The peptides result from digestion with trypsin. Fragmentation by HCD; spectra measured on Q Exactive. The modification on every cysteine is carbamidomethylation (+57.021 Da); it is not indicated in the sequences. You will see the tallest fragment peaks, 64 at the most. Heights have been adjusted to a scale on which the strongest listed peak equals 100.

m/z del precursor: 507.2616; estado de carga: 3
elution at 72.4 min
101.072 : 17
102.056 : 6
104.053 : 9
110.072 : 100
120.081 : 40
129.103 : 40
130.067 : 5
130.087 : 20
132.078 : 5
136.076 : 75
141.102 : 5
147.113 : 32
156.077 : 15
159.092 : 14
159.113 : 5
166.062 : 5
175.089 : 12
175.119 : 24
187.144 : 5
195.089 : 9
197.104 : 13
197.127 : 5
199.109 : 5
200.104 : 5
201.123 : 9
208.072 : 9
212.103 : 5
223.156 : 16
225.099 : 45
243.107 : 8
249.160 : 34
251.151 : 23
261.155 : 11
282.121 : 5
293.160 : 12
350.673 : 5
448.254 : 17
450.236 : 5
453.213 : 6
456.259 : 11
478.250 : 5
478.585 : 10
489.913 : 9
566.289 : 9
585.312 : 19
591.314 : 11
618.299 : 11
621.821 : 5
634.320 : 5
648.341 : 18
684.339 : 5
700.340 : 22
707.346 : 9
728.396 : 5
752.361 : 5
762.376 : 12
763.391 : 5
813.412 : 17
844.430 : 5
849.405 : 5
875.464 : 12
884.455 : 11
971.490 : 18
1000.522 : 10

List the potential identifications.
SHGGPLSALDHSSVR [very likely]

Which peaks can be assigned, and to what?
110.07 is imm. H, 175.12 is y1+, 197.10 is a2+, 212.10 is GGP internal, 225.10 is b2+, 282.12 is b3+, 293.16 is y5++, 350.67 is y6++, 448.25 is y4+, 453.21 is LDHS internal, 478.25 is y14+++, 585.31 is y5+, 591.31 is y11++, 618.30 is b7-H2O+, 648.34 is y13++, 700.34 is y6+, 707.35 is b8+, 813.41 is y7+, 884.46 is y8+, 971.49 is y9+